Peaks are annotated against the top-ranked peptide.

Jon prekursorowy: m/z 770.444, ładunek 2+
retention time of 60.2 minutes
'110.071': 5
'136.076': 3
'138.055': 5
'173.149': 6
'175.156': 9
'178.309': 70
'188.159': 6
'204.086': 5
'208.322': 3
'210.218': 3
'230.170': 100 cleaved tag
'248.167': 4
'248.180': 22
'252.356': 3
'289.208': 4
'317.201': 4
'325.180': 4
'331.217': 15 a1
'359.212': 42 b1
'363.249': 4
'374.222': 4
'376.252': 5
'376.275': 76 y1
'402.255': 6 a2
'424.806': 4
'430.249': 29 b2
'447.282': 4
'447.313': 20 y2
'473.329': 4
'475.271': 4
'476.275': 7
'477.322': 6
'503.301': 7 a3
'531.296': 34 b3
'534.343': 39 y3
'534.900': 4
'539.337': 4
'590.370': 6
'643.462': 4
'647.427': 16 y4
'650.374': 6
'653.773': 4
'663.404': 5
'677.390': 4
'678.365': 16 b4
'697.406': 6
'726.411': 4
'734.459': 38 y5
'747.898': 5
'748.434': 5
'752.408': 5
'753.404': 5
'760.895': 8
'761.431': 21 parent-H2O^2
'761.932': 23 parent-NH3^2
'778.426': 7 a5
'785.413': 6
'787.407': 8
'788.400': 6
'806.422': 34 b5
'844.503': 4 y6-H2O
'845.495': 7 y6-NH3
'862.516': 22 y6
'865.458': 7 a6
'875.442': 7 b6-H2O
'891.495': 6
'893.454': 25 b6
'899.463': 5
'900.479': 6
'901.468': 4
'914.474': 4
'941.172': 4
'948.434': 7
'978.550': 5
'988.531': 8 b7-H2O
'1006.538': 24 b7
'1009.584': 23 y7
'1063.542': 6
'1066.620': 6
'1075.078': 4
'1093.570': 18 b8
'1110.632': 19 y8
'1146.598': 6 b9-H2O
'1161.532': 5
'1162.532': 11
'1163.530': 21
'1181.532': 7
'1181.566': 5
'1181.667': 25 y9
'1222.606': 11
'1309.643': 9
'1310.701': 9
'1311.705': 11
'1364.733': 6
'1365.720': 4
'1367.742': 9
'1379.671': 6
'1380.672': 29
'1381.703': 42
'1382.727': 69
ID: [TMT6plex]-EATFQSLSAK[TMT6plex]
Match probability: 0.99
PTMs: a TMT 6/10/11-plex tag on the N-terminus and a TMT 6/10/11-plex tag on K10 | Calculated mass: 1538.8710 Da | Intensity explained: 54% | Bonds covered: 9 of 9 | Neutral mass: 1538.873 Da

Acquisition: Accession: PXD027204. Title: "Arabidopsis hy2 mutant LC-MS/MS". Origin (species): Arabidopsis thaliana. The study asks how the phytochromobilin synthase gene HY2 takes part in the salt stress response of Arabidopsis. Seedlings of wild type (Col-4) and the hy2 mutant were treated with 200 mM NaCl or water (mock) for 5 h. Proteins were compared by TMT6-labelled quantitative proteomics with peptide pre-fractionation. Sample details: strain: Col-4; material: seedlings; genotype: wild type; medium: half-strength Murashige and Skoog, 1% sucrose, agar; fraction: 5. For digestion, trypsin was used. Instrument used: Orbitrap Fusion Lumos. Fragmentation used: HCD.